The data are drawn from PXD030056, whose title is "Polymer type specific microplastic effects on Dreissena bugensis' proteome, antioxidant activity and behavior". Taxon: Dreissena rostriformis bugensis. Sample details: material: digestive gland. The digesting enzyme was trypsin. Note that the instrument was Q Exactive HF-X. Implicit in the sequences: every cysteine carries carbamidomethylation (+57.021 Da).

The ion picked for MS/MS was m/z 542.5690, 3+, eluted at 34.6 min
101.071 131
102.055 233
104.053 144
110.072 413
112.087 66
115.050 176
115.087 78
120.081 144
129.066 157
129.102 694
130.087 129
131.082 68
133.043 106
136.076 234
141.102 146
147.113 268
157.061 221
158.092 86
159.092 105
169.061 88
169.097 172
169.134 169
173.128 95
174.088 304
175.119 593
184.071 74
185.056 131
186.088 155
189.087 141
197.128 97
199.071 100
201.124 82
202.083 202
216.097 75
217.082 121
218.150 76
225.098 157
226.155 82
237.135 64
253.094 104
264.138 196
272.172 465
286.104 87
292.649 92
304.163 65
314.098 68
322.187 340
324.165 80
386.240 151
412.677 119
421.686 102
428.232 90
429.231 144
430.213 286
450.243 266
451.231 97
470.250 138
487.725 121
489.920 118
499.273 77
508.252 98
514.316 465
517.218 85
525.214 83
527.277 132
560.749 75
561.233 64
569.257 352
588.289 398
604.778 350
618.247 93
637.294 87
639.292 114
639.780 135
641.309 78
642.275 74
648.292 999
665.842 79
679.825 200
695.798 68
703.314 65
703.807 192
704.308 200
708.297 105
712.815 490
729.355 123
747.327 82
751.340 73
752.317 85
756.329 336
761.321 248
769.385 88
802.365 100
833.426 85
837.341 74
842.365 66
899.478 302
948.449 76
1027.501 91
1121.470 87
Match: NSESAYDRDHFER (0.99)
Elemental formula: C67H96N22O26
Intensity explained: 41%
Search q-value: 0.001
Protein: Phosphatidylinositol-3,4,5-trisphosphate 3-phosphatase (DPMN_187074, A0A9D4IA44)
Observed mass: 1624.685 Da
Peptide ends: one end was not made by the enzyme
Peak identities:
mz,ion
102.055,imm(E)
110.072,imm(H)
112.087,imm(R-NH3)
120.081,imm(F)
136.076,imm(Y)
158.092,y1-NH3+
174.088,a2+
175.119,y1+
184.071,b2-H2O+
185.056,b2-NH3+
202.083,b2+
304.163,y2+
314.098,b3-NH3+
430.213,y6++
451.231,y3+
487.725,y7++
560.749,y8-NH3++
569.257,y8++
588.289,y4+
604.778,y9++
639.292,y10-H2O++
639.780,y10-NH3++
648.292,y10++
703.314,y5+
703.807,y11-H2O++
704.308,y11-H2O++ isotope
712.815,y11++
747.327,y12-H2O++
756.329,y12++